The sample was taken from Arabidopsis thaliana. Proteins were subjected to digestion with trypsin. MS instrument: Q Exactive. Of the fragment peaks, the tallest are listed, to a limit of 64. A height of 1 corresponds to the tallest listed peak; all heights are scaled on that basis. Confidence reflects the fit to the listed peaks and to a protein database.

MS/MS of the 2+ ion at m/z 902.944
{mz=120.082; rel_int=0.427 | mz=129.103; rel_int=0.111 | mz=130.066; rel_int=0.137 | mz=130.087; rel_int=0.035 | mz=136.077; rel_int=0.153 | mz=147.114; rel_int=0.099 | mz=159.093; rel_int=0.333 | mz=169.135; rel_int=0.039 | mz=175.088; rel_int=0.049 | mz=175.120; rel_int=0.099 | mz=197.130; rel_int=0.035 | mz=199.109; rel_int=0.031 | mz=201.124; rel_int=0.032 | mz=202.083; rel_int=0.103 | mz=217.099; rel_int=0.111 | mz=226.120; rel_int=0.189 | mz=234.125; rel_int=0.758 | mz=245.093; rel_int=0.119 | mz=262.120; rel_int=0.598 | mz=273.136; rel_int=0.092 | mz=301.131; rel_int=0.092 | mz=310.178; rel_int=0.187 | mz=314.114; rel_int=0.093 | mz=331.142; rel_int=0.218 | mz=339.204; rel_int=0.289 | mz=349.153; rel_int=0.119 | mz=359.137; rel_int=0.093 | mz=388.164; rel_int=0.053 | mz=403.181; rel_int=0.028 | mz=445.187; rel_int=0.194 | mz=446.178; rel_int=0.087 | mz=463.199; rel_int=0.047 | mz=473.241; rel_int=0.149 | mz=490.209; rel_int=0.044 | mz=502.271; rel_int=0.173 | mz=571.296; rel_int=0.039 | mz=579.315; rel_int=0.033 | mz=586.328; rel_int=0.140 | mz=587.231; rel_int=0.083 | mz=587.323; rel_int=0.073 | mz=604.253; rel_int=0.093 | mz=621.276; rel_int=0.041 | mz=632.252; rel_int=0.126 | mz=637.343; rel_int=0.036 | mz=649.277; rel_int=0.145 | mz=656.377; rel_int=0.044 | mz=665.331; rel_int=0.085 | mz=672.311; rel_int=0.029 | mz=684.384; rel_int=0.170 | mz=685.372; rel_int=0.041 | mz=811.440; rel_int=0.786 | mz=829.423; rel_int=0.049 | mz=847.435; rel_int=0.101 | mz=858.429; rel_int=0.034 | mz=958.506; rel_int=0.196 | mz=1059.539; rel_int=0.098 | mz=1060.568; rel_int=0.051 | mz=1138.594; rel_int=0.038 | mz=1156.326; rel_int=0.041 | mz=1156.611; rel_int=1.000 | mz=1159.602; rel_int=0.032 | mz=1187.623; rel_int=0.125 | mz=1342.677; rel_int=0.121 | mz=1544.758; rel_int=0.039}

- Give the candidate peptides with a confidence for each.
  #1 NFSNWPTFPQLYYK - confident

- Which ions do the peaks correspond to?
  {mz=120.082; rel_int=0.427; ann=immonium F | mz=129.103; rel_int=0.111; ann=y1-H2O | mz=130.066; rel_int=0.137; ann=unassigned | mz=130.087; rel_int=0.035; ann=y1-NH3 | mz=136.077; rel_int=0.153; ann=immonium Y | mz=147.114; rel_int=0.099; ann=y1 | mz=159.093; rel_int=0.333; ann=immonium W | mz=169.135; rel_int=0.039; ann=unassigned | mz=175.088; rel_int=0.049; ann=unassigned | mz=175.120; rel_int=0.099; ann=unassigned | mz=197.130; rel_int=0.035; ann=unassigned | mz=199.109; rel_int=0.031; ann=internal PT | mz=201.124; rel_int=0.032; ann=unassigned | mz=202.083; rel_int=0.103; ann=internal SN | mz=217.099; rel_int=0.111; ann=unassigned | mz=226.120; rel_int=0.189; ann=internal PQ | mz=234.125; rel_int=0.758; ann=a2 | mz=245.093; rel_int=0.119; ann=b2-NH3 | mz=262.120; rel_int=0.598; ann=b2 | mz=273.136; rel_int=0.092; ann=internal NW-CO | mz=301.131; rel_int=0.092; ann=internal NW | mz=310.178; rel_int=0.187; ann=y2 | mz=314.114; rel_int=0.093; ann=unassigned | mz=331.142; rel_int=0.218; ann=b3-H2O | mz=339.204; rel_int=0.289; ann=internal PQL | mz=349.153; rel_int=0.119; ann=b3 | mz=359.137; rel_int=0.093; ann=unassigned | mz=388.164; rel_int=0.053; ann=internal SNW | mz=403.181; rel_int=0.028; ann=unassigned | mz=445.187; rel_int=0.194; ann=b4-H2O | mz=446.178; rel_int=0.087; ann=unassigned | mz=463.199; rel_int=0.047; ann=b4 | mz=473.241; rel_int=0.149; ann=y3 | mz=490.209; rel_int=0.044; ann=unassigned | mz=502.271; rel_int=0.173; ann=internal PQLY | mz=571.296; rel_int=0.039; ann=unassigned | mz=579.315; rel_int=0.033; ann=unassigned | mz=586.328; rel_int=0.140; ann=y4 | mz=587.231; rel_int=0.083; ann=unassigned | mz=587.323; rel_int=0.073; ann=unassigned | mz=604.253; rel_int=0.093; ann=unassigned | mz=621.276; rel_int=0.041; ann=unassigned | mz=632.252; rel_int=0.126; ann=b5-NH3 | mz=637.343; rel_int=0.036; ann=unassigned | mz=649.277; rel_int=0.145; ann=b5 | mz=656.377; rel_int=0.044; ann=unassigned | mz=665.331; rel_int=0.085; ann=internal PQLYY | mz=672.311; rel_int=0.029; ann=unassigned | mz=684.384; rel_int=0.170; ann=unassigned | mz=685.372; rel_int=0.041; ann=unassigned | mz=811.440; rel_int=0.786; ann=y6 | mz=829.423; rel_int=0.049; ann=unassigned | mz=847.435; rel_int=0.101; ann=unassigned | mz=858.429; rel_int=0.034; ann=unassigned | mz=958.506; rel_int=0.196; ann=y7 | mz=1059.539; rel_int=0.098; ann=unassigned | mz=1060.568; rel_int=0.051; ann=unassigned | mz=1138.594; rel_int=0.038; ann=y9-H2O | mz=1156.326; rel_int=0.041; ann=unassigned | mz=1156.611; rel_int=1.000; ann=y9 | mz=1159.602; rel_int=0.032; ann=unassigned | mz=1187.623; rel_int=0.125; ann=unassigned | mz=1342.677; rel_int=0.121; ann=unassigned | mz=1544.758; rel_int=0.039; ann=unassigned}

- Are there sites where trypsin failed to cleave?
  No, none.

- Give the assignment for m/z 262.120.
  m/z 262.120: b2, the first 2 residues (NF), charge 1+.